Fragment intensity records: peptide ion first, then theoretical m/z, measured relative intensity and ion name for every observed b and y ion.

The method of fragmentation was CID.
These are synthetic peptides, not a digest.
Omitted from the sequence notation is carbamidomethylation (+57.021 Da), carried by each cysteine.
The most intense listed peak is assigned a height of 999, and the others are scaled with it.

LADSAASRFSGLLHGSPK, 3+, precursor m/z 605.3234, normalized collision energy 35
185.128   37 b_2, 244.166   18 y_2, 263.143   14 y_5 2+, 300.155   35 b_3,
319.685   15 y_6 2+, 331.198   12 y_3, 376.227   12 y_7 2+, 386.701   8 b_8 2+,
387.187   28 b_4, 388.219   28 y_4, 404.737   11 y_8 2+, 448.253   11 y_9 2+,
458.225   28 b_5, 460.235   13 b_9 2+, 503.751   21 b_10 2+, 521.788   12 y_10 2+,
525.278   70 y_5, 529.262   20 b_6, 532.262   21 b_11 2+, 588.804   68 b_12 2+,
616.294   5 b_7, 638.362   44 y_6, 643.354   87 y_12 2+, 645.346   18 b_13 2+,
678.873   129 y_13 2+, 713.875   129 b_14 2+, 714.391   129 y_14 2+, 742.386   31 b_15 2+,
751.446   32 y_7, 757.907   254 y_15 2+, 772.395   29 b_8, 785.902   120 b_16 2+,
808.468   54 y_8, 815.421   999 y_16 2+, 834.429   22 b_17 2+, 850.939   275 y_17 2+,
895.500   21 y_9, 919.463   7 b_9, 1006.495   6 b_10, 1042.568   8 y_10,
1063.517   15 b_11, 1176.601   12 b_12, 1198.669   1 y_11, 1289.685   9 b_13

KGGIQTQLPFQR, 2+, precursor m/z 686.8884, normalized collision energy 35
243.145   12 b_3, 293.171   1 b_6 2+, 303.178   20 y_2, 356.229   84 b_4,
357.201   18 b_7 2+, 445.248   13 y_7 2+, 450.246   56 y_3, 462.269   12 b_9 2+,
484.288   60 b_5, 535.803   20 b_10 2+, 547.299   999 y_4, 565.819   14 y_9 2+,
585.336   52 b_6, 599.833   7 b_11 2+, 622.841   13 y_11 2+, 660.383   375 y_5,
713.394   91 b_7, 788.441   217 y_6, 826.478   415 b_8, 889.489   467 y_7,
923.531   21 b_9, 1017.548   344 y_8, 1070.599   47 b_10, 1130.632   30 y_9,
1187.653   94 y_10, 1198.658   71 b_11, 1244.675   287 y_11

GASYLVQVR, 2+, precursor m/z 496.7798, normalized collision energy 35
175.119   214 y_1, 216.098   99 b_3, 251.161   66 y_4 2+, 274.187   467 y_2,
307.703   12 y_5 2+, 379.161   187 b_4, 389.235   60 y_6 2+, 402.246   968 y_3,
432.751   865 y_7 2+, 468.269   16 y_8 2+, 492.245   12 b_5, 501.314   852 y_4,
591.314   621 b_6, 614.398   999 y_5, 719.372   314 b_7, 777.462   265 y_6,
818.441   350 b_8, 864.494   153 y_7, 935.531   1 y_8

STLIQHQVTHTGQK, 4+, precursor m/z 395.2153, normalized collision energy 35
138.089   1 y_2 2+, 147.113   2 y_1, 189.087   67 b_2, 190.771   1 y_5 3+,
217.124   4 y_4 2+, 275.171   1 y_2, 285.653   2 y_5 2+, 300.163   1 y_8 3+,
302.171   7 b_3, 332.193   22 y_3, 336.177   3 y_6 2+, 345.849   14 y_9 3+,
382.540   57 b_10 3+, 385.711   18 y_7 2+, 388.535   13 y_10 3+, 415.255   6 b_4,
416.223   2 b_11 3+, 426.230   190 y_11 3+, 433.241   13 y_4, 435.230   3 b_12 3+,
449.741   18 y_8 2+, 454.253   1 b_8 2+, 463.925   999 y_12 3+, 477.916   32 b_13 3+,
497.607   64 y_13 3+, 518.270   24 y_9 2+, 543.314   2 b_5, 570.299   3 y_5,
573.307   15 b_10 2+, 582.299   22 y_10 2+, 638.841   11 y_11 2+, 652.341   1 b_12 2+,
671.347   2 y_6, 680.373   1 b_6, 695.383   1 y_12 2+, 716.371   1 b_13 2+,
770.416   1 y_7, 898.474   1 y_8, 907.500   1 b_8

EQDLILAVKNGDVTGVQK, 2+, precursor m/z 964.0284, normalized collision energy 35
275.171   26 y_2, 373.135   79 b_3, 374.240   45 y_3, 431.261   180 y_4,
459.238   26 y_9 2+, 486.219   127 b_4, 523.285   17 y_10 2+, 532.309   223 y_5,
591.330   15 b_11 2+, 599.304   177 b_5, 608.338   50 y_12 2+, 631.377   484 y_6,
648.843   31 b_12 2+, 664.880   79 y_13 2+, 698.378   103 b_13 2+, 712.388   106 b_6,
721.422   86 y_14 2+, 746.404   112 y_7, 777.412   53 b_15 2+, 777.964   466 y_15 2+,
783.425   227 b_7, 803.426   326 y_8, 882.493   358 b_8, 890.976   130 b_17 2+,
899.507   198 y_17 2+, 917.469   659 y_9, 1010.588   80 b_9, 1045.564   999 y_10,
1124.631   85 b_10, 1144.632   503 y_11, 1181.652   116 b_11, 1215.669   785 y_12,
1296.679   420 b_12, 1328.753   868 y_13, 1395.748   55 b_13, 1441.837   118 y_14,
1496.796   13 b_14, 1553.817   55 b_15, 1554.921   70 y_15, 1652.885   75 b_16,
1669.948   14 y_16, 1798.007   8 y_17